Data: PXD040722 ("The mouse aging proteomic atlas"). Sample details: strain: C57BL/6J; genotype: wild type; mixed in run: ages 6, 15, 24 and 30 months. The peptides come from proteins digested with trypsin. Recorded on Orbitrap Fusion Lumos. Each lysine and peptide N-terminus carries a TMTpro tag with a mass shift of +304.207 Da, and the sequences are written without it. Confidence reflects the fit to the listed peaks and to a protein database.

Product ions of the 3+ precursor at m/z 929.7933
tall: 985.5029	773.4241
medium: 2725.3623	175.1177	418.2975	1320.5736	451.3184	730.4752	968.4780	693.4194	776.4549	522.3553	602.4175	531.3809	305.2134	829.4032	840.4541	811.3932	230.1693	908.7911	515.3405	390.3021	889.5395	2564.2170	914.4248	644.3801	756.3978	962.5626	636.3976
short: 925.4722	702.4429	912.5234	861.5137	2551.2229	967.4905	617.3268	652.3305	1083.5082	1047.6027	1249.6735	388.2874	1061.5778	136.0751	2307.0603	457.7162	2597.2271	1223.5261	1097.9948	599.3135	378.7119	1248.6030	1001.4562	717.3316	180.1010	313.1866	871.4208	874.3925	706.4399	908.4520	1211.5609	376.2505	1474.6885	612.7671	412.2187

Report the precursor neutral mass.
Neutral mass: 2786.358 Da; formula: (m/z − 1.00728) × 3.

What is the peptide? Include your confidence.
1. ILAQMTGTEYM(+15.99)QDPDEEALRR (firm, 99%)

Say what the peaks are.
imm. Y	136.0751
y1+	175.1177
intact tag	305.2134
LAQ internal	313.1866
a1+	390.3021
b1+	418.2975
y4+	515.3405
b2+	531.3809
b3+	602.4175
y5+	644.3801
b4+	730.4752
y6-NH3+	756.3978
y6+	773.4241
b5+	861.5137
y7-NH3+	871.4208
p-CH4SO+++	908.4520
p-CH4SO+++ iso1	908.7911
b6+	962.5626
y8-H2O+	967.4905
y8-NH3+	968.4780
y8+	985.5029
y9-NH3+	1083.5082
y10-NH3+	1211.5609
b9+	1249.6735
y12-CH4SO+	1474.6885

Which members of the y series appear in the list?
y1, y4, y5, y6 and y8.

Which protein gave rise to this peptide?
LIM domain-binding protein 3 (Ldb3, Q9JKS4), residues 274 to 294.

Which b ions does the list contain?
b1, b2, b3, b4, b5, b6 and b9.

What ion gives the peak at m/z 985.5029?
m/z 985.5029 is due to y8+, that is, the last 8 residues (PDEEALRR), charge 1+.